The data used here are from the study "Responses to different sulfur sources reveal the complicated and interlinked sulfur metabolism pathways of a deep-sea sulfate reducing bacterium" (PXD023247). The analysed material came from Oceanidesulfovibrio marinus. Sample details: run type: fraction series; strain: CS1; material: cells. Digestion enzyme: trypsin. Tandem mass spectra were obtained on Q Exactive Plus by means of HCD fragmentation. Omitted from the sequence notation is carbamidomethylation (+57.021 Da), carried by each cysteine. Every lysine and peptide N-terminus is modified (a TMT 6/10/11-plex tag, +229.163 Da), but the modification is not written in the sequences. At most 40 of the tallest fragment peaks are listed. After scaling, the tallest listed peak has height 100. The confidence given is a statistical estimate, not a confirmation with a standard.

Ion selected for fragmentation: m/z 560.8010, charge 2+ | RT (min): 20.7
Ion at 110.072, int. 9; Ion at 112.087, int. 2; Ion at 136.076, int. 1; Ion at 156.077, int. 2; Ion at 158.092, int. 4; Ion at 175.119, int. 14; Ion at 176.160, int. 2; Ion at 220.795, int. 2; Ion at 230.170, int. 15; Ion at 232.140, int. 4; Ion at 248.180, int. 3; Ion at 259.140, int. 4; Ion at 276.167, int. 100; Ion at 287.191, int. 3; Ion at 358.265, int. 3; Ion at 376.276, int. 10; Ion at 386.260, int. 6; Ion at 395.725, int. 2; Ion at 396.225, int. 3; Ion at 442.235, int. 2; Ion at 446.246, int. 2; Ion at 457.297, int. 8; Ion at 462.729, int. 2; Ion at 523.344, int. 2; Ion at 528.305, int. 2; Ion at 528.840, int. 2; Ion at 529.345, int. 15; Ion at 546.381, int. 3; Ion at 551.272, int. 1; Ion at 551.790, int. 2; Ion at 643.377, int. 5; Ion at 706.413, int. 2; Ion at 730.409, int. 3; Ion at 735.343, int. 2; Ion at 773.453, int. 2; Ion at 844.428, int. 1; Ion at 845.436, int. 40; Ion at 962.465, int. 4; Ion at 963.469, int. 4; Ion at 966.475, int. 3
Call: GVAWSDTR
Probability correct: 0.99
Mods: only the fixed ones
Calculated monoisotopic mass: 1119.5876 Da
Intensity explained: 70%
Cleavages seen: 7 of 7
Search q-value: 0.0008
Order not shown by the fragments: none
Fragment assignments: imm. R-NH3 (112.09) | y1-NH3 (158.09) | y1 (175.12) | tag ion (230.17) | y2-NH3 (259.14) | y2 (276.17) | b1 (287.19) | a2 (358.27) | b2 (386.26) | b3 (457.30) | b4 (643.38) | b5 (730.41) | y6 (735.34) | b6 (845.44)